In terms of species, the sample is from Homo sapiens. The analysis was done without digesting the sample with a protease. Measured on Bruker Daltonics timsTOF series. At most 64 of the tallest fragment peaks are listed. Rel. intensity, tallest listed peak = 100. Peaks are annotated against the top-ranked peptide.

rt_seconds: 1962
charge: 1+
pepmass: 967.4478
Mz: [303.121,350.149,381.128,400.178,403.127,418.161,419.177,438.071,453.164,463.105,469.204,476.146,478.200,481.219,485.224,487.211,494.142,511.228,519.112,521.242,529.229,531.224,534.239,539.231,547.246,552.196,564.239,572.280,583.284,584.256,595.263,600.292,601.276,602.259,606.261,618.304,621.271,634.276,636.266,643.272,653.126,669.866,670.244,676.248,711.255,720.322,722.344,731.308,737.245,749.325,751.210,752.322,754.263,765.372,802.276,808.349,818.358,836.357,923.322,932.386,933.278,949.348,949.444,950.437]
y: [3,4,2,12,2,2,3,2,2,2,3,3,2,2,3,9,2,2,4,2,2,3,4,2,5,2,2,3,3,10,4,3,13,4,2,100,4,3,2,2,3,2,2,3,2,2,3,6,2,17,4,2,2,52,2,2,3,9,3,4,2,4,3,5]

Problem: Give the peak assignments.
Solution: y5 = 521.242, y6 +P = 618.304, y7 +F = 765.372, b3 +MAF = 350.149, b5 +PS = 534.239, b6 +S = 621.271, b7 +Q = 749.325, b8 +S = 836.357, y6-H2O = 600.292, y6-NH3 = 601.276, b7-H2O = 731.308, b8-H2O = 818.358, parent-H2O = 949.444, parent-NH3 = 950.437, int PSSQ = 400.178, int PSSQS = 487.211

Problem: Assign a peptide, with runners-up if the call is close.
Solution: MAFPSSQSL 99%

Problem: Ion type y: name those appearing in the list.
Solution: y5, y6 and y7.

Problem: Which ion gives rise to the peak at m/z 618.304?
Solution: Peak at m/z 618.304, assigned y6: the last 6 residues (PSSQSL), charge 1+.